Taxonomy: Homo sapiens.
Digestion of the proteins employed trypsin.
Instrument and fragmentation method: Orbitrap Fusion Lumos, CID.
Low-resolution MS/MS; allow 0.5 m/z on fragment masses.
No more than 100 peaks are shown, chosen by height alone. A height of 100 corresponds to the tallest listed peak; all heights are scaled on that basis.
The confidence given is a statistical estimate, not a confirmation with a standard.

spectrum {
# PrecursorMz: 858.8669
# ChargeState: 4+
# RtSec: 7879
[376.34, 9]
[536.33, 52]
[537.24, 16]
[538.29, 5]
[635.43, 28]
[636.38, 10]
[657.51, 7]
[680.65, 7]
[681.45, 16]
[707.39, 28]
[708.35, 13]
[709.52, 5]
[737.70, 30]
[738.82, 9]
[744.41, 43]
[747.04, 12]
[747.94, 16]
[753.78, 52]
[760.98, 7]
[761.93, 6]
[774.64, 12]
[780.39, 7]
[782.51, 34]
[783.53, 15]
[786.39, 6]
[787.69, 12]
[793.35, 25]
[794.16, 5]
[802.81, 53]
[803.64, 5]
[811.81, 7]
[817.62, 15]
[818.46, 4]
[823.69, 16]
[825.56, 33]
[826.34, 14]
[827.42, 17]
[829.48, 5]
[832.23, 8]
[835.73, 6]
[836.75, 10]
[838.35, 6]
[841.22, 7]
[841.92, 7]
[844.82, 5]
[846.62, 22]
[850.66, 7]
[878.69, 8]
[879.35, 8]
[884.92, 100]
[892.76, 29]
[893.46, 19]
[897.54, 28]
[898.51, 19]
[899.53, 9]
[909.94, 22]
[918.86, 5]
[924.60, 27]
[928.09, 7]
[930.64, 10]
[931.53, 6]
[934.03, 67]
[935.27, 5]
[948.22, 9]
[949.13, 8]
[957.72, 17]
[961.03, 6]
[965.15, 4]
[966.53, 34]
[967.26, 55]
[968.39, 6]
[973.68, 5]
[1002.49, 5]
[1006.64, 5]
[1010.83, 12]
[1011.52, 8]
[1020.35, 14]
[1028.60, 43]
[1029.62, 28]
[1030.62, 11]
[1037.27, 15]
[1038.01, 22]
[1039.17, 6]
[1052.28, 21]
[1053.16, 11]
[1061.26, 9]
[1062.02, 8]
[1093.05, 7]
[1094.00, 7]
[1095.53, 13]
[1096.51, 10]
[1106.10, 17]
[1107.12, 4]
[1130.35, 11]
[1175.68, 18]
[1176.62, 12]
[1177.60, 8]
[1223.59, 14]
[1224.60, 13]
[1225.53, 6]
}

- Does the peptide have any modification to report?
  Yes, record a TMT 6/10/11-plex tag on the N-terminus, carbamidomethylation on C2, carbamidomethylation on C11, carbamidomethylation on C15, carbamidomethylation on C23 and a TMT 6/10/11-plex tag on K24.

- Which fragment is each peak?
  y1 (376.34); y2 (536.33); y2 isotope (537.24); y3 (635.43); y3 isotope (636.38); b4 (707.39); b4 isotope (708.35); y15 3+ (737.70); b17 3+ (753.78); b11 2+ (760.98); y4 (782.51); y4 isotope (783.53); b18 3+ (802.81); b12 2+ (825.56); y12 2+ (892.76); y5 (897.54); y5 isotope (898.51); b14 2+ (930.64); b7 or b22 3+ (966.53); y6-NH3 (1011.52); y6 (1028.60); y6 isotope (1029.62); y14 2+ (1037.27); b16 2+ (1061.26); b8 (1095.53); b8 isotope (1096.51); y7 (1175.68); y7 isotope (1176.62); b9 (1223.59); b9 isotope (1224.60)

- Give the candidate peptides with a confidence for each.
  [+229.1629]-DC[+57.0215]SDGSDEQHC[+57.0215]EPLC[+57.0215]THFMDFVC[+57.0215]K[+229.1629]
Probability: 99%